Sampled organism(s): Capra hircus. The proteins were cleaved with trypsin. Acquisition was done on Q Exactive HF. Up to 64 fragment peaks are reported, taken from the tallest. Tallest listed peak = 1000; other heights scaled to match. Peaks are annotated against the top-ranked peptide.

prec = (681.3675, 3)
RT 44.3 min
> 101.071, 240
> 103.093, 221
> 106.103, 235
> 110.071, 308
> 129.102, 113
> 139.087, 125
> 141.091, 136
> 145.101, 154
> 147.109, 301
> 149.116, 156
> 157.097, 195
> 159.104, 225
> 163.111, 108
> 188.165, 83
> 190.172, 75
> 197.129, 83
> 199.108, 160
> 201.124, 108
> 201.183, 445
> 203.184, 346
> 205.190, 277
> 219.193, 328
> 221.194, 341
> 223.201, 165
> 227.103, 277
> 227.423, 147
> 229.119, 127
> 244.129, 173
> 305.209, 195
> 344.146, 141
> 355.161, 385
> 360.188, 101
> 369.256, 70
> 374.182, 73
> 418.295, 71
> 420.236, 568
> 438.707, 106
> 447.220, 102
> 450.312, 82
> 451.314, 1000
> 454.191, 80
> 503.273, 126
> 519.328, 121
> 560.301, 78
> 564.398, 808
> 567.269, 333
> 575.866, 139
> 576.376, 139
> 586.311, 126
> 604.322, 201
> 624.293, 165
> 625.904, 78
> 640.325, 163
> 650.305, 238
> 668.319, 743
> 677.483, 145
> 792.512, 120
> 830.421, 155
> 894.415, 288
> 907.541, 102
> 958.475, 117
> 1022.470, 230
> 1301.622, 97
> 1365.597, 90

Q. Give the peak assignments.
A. y1 451.314 | y2 564.398 | b3 668.319 | b1 420.236 | internal PEQ 355.161 | b2 567.269 | b5 894.415 | immonium Q 101.071 | b3-18 650.305 | b6 1022.470 | b3-64 604.322 | cleaved tag 305.209 | a3 640.325 | y3 677.483 | b2-64 503.273 | y4 792.512 | b6-64 958.475 | y5 907.541 | b9 1365.597

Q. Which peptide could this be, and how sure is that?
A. [iTRAQ8plex]-DM[Oxidation]TPEQLDDILK[iTRAQ8plex]
Confidence: very strong

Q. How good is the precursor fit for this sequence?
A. Computed m/z 681.3694, giving -2.7 ppm error.

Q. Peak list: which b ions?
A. b1, b2, b3, b5, b6 and b9.

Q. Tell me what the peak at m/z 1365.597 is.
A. The signal at m/z 1365.597 is annotated b9: the first 9 residues (DMTPEQLDD), charge 1+.

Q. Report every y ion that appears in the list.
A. y1, y2, y3, y4 and y5.